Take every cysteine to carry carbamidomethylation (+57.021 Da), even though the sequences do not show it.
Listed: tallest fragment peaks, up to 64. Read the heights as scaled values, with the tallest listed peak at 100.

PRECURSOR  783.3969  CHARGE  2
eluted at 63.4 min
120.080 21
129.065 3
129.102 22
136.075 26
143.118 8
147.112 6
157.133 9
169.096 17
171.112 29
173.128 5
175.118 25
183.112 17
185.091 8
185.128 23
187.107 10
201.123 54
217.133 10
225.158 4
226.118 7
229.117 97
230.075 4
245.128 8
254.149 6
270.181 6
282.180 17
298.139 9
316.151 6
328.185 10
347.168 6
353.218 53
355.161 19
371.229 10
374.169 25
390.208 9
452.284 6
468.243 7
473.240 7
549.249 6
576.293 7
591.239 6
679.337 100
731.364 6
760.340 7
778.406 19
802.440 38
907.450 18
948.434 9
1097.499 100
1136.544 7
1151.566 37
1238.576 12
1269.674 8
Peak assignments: 120.080 immonium F; 129.102 y_1-18; 136.075 immonium Y; 147.112 y_1; 201.123 a_2; 229.117 b_2; 298.139 int EVS-18; 316.151 int EVS; 328.185 b_3; 374.169 int PFE; 473.240 int PFEV; 576.293 y_10(2+); 679.337 y_6; 778.406 y_7; 907.450 y_8; 1151.566 y_10
Putative peptide: VEVSPFEVPSGQYK (high, 99%)
PTMs: none | Theoretical neutral mass: 1564.7773 Da | Error: +1.2 ppm | Intensity explained: 47% | Backbone bonds with an ion: 7 of 13 | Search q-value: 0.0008 | Taxon: Phaeocystis antarctica | Order not shown by the fragments: V1-E2, P5-F6, P9-Y13

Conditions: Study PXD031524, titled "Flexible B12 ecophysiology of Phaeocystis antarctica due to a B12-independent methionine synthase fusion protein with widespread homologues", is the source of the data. The analysed material came from Phaeocystis antarctica. The protease here was trypsin. Instrument: Q Exactive.